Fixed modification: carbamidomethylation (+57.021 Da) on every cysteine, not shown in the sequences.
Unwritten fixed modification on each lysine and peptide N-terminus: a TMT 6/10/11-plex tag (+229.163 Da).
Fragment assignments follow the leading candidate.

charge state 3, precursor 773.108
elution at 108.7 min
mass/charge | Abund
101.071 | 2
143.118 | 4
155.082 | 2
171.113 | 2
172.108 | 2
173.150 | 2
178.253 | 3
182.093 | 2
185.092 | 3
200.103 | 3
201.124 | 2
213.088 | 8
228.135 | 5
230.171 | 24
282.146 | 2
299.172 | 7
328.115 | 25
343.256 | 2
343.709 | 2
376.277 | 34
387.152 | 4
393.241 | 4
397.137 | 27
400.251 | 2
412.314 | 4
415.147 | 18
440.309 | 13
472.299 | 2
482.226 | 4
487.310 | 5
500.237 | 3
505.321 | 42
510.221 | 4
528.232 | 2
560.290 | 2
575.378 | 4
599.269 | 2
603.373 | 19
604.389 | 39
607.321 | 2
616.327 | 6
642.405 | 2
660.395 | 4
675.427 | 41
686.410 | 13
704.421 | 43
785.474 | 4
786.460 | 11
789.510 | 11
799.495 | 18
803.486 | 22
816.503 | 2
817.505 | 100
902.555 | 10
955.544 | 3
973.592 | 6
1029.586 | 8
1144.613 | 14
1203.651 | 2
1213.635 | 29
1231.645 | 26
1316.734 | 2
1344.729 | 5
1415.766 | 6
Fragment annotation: {"101.071": "Q immonium", "143.118": "int AV-CO", "171.113": "int AV", "172.108": "int QA-CO", "185.092": "int PD-CO", "200.103": "int QA", "201.124": "int SL", "213.088": "int PD", "228.135": "int VQ", "230.171": "whole tag", "299.172": "int AVQ", "328.115": "int PDD", "376.277": "y1", "393.241": "y5-H2O^2", "412.314": "a2", "415.147": "int PDDS", "440.309": "b2", "487.310": "y2-H2O", "505.321": "y2", "528.232": "int PDDSL", "575.378": "a3", "599.269": "int PDDSLA", "603.373": "b3", "604.389": "y3", "675.427": "y4", "686.410": "b4-H2O", "704.421": "b4", "785.474": "y5-H2O", "786.460": "y5-NH3", "789.510": "a5", "799.495": "b5-H2O", "803.486": "y5", "817.505": "b5", "902.555": "y6", "973.592": "y7", "1029.586": "b7", "1144.613": "b8", "1203.651": "a9", "1213.635": "b9-H2O", "1231.645": "b9", "1316.734": "a10", "1344.729": "b10", "1415.766": "b11"}
Matches:
#1 PLYTLPDDSLAVQAVEK, probability 0.98
Theoretical neutral mass: 2316.2983 Da; Share of listed intensity explained: 89%; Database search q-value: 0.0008; From protein: Cobyrinic acid ac-diamide synthase (Dhaf_2794, B8FX99); Protein positions: 228-244; Taxon: Desulfitobacterium hafniense; Residues the ladder does not order: P1-L2, P6-D7

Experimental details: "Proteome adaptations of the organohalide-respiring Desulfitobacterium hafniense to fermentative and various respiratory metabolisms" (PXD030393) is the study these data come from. Species sampled: Desulfitobacterium hafniense DCB-2. The sample: strain: DCB-2; material: cells; extract: OFF-Gel peptide fraction; fraction: 01. Digestion protease: trypsin. Run on Orbitrap Fusion Lumos, fragmented with HCD.